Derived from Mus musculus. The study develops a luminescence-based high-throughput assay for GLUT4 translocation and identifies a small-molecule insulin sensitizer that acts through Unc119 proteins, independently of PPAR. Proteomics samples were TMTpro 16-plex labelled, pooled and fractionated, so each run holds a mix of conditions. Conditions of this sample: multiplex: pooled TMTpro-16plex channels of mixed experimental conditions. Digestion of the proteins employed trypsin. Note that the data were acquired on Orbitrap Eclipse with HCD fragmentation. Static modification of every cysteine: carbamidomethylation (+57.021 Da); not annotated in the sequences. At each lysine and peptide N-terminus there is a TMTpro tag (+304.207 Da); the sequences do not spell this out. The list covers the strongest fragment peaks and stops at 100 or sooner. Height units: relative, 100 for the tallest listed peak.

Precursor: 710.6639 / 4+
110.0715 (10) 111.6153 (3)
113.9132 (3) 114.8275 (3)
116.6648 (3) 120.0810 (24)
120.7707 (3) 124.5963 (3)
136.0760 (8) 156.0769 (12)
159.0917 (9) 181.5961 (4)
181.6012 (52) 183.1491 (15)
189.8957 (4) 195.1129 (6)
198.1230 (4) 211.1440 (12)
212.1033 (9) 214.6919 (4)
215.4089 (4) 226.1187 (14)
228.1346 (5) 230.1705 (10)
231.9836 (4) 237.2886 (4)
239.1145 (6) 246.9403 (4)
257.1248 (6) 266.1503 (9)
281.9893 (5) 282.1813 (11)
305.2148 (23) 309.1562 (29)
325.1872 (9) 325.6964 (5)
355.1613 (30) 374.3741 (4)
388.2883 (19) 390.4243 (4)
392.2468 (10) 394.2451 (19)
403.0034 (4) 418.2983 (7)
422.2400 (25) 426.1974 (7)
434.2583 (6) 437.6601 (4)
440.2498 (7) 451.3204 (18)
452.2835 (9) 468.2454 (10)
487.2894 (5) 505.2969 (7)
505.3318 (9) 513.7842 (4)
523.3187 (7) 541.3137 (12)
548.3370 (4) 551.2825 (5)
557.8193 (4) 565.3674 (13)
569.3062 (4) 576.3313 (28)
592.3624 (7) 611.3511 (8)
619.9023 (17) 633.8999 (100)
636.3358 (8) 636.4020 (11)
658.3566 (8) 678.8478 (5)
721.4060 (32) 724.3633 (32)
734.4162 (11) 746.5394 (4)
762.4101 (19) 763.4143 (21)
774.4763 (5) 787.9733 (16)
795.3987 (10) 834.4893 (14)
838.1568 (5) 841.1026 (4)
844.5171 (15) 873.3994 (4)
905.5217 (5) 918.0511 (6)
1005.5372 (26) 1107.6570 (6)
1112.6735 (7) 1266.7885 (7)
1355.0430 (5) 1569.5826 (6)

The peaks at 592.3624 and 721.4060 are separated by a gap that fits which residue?
That is a gap of 129.0436, so it matches glutamate (E) (residue mass 129.0426).

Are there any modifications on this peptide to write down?
Modifications to report: none.

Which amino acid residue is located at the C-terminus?
H = histidine.

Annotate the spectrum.
156.0769 y1 +H | 257.1248 y2 +T | 724.3633 y6 | 795.3987 y7 +A | 1005.5372 y9 +PL | 392.2468 b1 +S | 505.3318 b2 +I | 592.3624 b3 +S | 721.4060 b4 +E | 834.4893 b5 +I | 1266.7885 b6 +K | 633.8999 b6++ | 787.9733 b9++ +PPN | 844.5171 b10++ +L | 918.0511 b11++ +F | 239.1145 y2-H2O | 282.1813 internal PLA | 309.1562 internal PPN | 325.1872 internal PNL | 355.1613 internal PQE | 422.2400 internal PPNL | 426.1974 internal APQE | 468.2454 internal PQEI | 569.3062 internal PPNLF | 636.3358 internal PLAPQE | 110.0715 immonium H | 120.0810 immonium F | 305.2148 intact tag

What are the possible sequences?
SISEIKPPNLFPLAPQEITH, confident

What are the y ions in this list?
y1, y2, y6, y7 and y9.

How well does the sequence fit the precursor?
The m/z should be 710.6608 in theory, so the error is +4.4 ppm.

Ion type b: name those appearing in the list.
b1, b2, b3, b4, b5, b6, b9, b10 and b11.

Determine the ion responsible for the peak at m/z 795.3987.
m/z 795.3987: y7, the last 7 residues (APQEITH), charge 1+.